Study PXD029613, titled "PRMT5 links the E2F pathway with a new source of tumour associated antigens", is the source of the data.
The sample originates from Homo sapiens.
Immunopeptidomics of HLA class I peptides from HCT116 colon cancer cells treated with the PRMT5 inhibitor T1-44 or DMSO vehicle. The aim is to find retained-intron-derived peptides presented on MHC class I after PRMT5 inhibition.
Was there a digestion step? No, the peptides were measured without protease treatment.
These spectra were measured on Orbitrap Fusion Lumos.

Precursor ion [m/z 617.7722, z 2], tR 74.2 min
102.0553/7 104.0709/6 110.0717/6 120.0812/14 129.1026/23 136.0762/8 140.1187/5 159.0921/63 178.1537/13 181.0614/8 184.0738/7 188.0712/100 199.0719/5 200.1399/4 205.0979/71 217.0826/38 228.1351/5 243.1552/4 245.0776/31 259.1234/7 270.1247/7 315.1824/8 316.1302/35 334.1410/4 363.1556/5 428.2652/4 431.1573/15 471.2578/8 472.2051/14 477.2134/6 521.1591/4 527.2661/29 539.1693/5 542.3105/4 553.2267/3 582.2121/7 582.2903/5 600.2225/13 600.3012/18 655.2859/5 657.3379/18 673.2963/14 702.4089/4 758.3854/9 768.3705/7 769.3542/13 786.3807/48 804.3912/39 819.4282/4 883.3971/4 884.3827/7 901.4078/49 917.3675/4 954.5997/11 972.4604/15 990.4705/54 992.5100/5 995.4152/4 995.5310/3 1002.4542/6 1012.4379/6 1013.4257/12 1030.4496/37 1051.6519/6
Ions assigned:
mz,ion
205.10,y1 +W
334.14,y2 +E
804.39,y6
990.47,y7 +W
245.08,b2 +DE
431.16,b3 +W
673.30,b5 +KN
786.38,b6 +L
901.41,b7 +D
1030.45,b8 +E
316.13,y2-H2O
972.46,y7-H2O
655.29,b5-H2O
768.37,b6-H2O
769.35,b6-NH3
883.40,b7-H2O
884.38,b7-NH3
1012.44,b8-H2O
1013.43,b8-NH3
217.08,a2
758.39,a6
1002.45,a8
200.14,internal-NL-CO
228.14,internal-NL
315.18,internal-WK
471.26,internal-KNLD
472.21,internal-NLDE
542.31,internal-WKNL
102.06,immonium E
159.09,immonium W
ID: DEWKNLDEW
ID confidence: 99%
PTMs: none; Elemental formula: C56H75N13O19; Error: -0.3 ppm; Backbone bonds with an ion: 6 of 8; Protein: Zinc finger protein 282 (ZNF282, Q9UDV7); Precursor neutral mass: 1233.530 Da; Order not shown by the fragments: D1-E2, K4-N5